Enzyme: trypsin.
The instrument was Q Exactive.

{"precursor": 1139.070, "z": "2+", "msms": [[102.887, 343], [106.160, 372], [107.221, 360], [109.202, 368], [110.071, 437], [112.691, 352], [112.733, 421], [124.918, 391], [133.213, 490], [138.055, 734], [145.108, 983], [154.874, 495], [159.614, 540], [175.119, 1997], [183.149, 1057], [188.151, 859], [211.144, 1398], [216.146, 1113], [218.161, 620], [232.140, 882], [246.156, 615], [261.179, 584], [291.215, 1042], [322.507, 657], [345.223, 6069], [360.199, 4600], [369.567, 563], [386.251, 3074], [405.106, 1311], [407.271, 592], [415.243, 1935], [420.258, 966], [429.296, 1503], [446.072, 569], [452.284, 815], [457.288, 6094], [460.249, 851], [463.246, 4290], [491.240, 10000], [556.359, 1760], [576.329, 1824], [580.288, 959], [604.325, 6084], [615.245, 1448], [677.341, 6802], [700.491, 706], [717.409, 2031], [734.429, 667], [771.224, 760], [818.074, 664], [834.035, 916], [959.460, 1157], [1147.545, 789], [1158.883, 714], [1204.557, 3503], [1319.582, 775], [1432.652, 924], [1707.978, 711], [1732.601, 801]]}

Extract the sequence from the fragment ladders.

The precursor ion (m/z 1139.070, charge 2+) has a neutral mass of 2276.125 Da.

The y ions, taken from the C-terminus, build up from water plus a proton (19.018):
y1 175.119: +156.101 = R
y2 232.140: +57.021 = G
y3 345.223: +113.083 = L/I
y4 460.249: +115.026 = D
y? 959.460: +499.211 = a gap that this step does not resolve
y? 1147.545: +188.085 = maybe S + T; order not shown
y? 1204.557: +57.012 = G
y? 1319.582: +115.025 = D
y? 1432.652: +113.070 = L/I
Difference between MH+ and the last y ion: 844.48 = a gap that this step does not resolve

Take a proton (1.007) as the start and read the b series from the N-terminus:
b1 246.156: +245.149 = T with the terminal +144.10
b2 360.199: +114.043 = N
b3 491.240: +131.041 = M
b4 604.325: +113.085 = L/I
b5 717.409: +113.084 = L/I

Given the precursor mass, the b ion at 717.409 and the y ion at 1432.652 break bonds that are 128.08 apart: Q

These steps get as far as (+144.10)-TNMLLQLDG{188.085}{499.211}DLGR, leaving the gaps open. L = Leu or Ile.

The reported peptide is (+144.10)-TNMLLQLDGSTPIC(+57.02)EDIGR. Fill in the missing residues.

The gap of 188.085 is ST, calculated 188.080.
The gap of 499.211 is PIC(+57.02)E, calculated 499.210.
Its calculated mass is 2276.126 Da, and the precursor gives 2276.125.

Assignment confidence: high
Explained peaks: 145.108 intact tag | 175.119 y1 | 183.149 int(PI-CO) | 211.144 int(PI) | 218.161 a1 | 232.140 y2 | 246.156 b1 | 345.223 y3 | 360.199 b2 | 405.106 int(C(+57.02)ED) | 460.249 y4 | 463.246 a3 | 491.240 b3 | 576.329 a4 | 604.325 b4 | 615.245 int(PIC(+57.02)ED) | 717.409 b5 | 959.460 y8 | 1147.545 y10 | 1204.557 y11 | 1319.582 y12 | 1432.652 y13